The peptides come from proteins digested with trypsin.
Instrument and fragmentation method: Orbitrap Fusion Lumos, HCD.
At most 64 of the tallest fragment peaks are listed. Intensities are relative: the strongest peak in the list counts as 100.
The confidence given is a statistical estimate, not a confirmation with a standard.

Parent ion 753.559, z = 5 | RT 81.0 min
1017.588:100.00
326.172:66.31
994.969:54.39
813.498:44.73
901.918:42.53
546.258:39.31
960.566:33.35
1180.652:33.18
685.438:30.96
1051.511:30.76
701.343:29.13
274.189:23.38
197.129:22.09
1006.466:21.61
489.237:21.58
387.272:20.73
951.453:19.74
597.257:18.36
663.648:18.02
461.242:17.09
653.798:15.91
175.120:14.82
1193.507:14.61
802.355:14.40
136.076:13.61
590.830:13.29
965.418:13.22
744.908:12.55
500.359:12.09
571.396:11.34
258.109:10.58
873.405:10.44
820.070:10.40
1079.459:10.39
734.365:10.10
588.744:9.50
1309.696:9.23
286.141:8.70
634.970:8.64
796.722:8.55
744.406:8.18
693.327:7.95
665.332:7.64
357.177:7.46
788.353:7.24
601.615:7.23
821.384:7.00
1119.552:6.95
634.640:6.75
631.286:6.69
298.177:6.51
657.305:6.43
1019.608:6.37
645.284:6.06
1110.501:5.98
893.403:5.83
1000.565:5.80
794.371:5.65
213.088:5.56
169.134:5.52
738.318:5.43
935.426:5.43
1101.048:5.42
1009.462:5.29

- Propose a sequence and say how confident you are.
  {"GMVRDENYNNLADAVISVGGINHDVTSGAHGDYFR": 0.99}

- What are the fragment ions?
  y19++ 994.97
y17++ 901.92
y20++ 1051.51
y20+++ 701.34
y18++ 951.45
b10++ 597.26
y19+++ 663.65
b11++ 653.80
y1 175.12
b10 1193.51
b7 802.36
imm Y 136.08
b8 965.42
internal ADA 258.11
y16++ 873.41
y24+++ 820.07
b9 1079.46
y21+++ 734.37
b10-NH3++ 588.74
internal DAV 286.14
y18+++ M+1 634.97
internal ADAV 357.18
y14++ 788.35
y17+++ 601.62
y18+++ 634.64
y5 657.31
b11-NH3++ 645.28
y10 1110.50
y17-NH3++ 893.40
b13-NH3++ 738.32
y21++ 1101.05
y9 1009.46

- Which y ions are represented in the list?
  y1, y5, y9, y10, y14, y16, y17, y18, y19, y20, y21 and y24.

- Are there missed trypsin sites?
  1 in total, after R4.